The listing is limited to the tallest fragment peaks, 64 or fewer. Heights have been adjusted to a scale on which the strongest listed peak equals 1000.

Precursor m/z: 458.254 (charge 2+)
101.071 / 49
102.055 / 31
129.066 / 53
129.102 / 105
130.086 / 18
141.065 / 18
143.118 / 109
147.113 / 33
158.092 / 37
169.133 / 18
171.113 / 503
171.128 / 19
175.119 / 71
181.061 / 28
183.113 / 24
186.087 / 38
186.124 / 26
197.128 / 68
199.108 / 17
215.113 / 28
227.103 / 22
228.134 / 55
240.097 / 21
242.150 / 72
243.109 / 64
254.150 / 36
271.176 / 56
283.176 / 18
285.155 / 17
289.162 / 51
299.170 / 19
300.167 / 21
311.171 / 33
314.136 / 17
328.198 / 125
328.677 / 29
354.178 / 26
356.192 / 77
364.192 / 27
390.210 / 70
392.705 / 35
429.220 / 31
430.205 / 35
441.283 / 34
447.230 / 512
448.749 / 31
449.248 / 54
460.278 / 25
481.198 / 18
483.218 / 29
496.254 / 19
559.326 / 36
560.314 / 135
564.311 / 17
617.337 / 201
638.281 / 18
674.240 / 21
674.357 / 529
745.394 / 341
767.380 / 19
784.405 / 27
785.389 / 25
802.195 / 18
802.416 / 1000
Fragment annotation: [(101.071, "int(GA-CO)"), (129.066, "int(GA)"), (143.118, "a2"), (158.092, "y1-NH3"), (171.113, "b2"), (175.119, "y1"), (186.087, "int(GAG)"), (215.113, "y2-NH3"), (228.134, "int(GGL)"), (242.150, "b3"), (243.109, "int(GAGG)"), (271.176, "a4"), (285.155, "int(GGLG)"), (289.162, "y3"), (299.170, "b4"), (300.167, "y7-H2O(2+)"), (328.198, "a5"), (328.677, "y8-H2O(2+)"), (356.192, "b5"), (364.192, "y9-H2O(2+)"), (390.210, "y4"), (392.705, "y10-H2O(2+)"), (429.220, "y5-H2O"), (430.205, "y5-NH3"), (447.230, "y5"), (449.248, "prec-H2O(2+)"), (560.314, "y6"), (617.337, "y7"), (674.357, "y8"), (745.394, "y9"), (784.405, "y10-H2O"), (785.389, "y10-NH3"), (802.416, "y10")]
Peptide candidates:
* IGAGGLGTGGR, 0.99
PTMs: none
Intensity explained: 84%
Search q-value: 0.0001
Observed mass: 914.493 Da
Order not shown by the fragments: none

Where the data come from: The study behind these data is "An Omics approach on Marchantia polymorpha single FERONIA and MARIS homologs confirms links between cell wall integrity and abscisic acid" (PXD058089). The sample was obtained from Marchantia polymorpha. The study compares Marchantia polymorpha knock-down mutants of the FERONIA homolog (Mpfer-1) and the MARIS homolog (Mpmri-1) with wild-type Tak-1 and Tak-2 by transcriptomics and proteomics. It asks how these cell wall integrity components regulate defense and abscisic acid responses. The protease here was trypsin. For these measurements the instrument was Q Exactive Plus and fragmentation was done by HCD.